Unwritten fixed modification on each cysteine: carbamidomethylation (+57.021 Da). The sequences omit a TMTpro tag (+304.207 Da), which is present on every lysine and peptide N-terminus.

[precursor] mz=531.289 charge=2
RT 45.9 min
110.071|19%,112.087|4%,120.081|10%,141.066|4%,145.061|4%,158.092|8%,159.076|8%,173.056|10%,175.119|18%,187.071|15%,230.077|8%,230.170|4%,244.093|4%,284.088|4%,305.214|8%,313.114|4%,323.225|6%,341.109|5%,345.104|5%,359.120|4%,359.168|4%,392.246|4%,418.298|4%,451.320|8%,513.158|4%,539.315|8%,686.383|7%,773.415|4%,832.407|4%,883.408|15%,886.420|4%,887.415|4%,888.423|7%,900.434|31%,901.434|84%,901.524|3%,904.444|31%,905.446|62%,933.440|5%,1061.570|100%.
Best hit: SFFSGGR
Reliability: 90%
PTMs: only the fixed ones; Calculated mass: 1060.5626 Da; Matched intensity: 32%; Bond coverage: 5 of 6; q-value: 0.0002; Neutral mass: 1060.563 Da; Order taken from the database: none
Ion assignments: 1061.570 [precursor]; 175.119 [y1]; 120.081 [immonium F]; 158.092 [y1-NH3]; 305.214 [intact tag]; 539.315 [b2]; 686.383 [b3]; 112.087 [immonium R-NH3]; 359.168 [y4-NH3]; 773.415 [b4]; 392.246 [b1]

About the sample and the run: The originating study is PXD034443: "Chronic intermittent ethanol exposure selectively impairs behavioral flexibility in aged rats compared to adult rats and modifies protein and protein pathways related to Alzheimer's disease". The biological source of the sample is Rattus norvegicus. Experimental condition: material: hippocampus; time: aged (70 weeks old at start); tmt mix: ethanol gavage and water gavage rats; fraction: 14. Proteins were digested with trypsin. Tandem mass spectra were obtained on Q Exactive HF.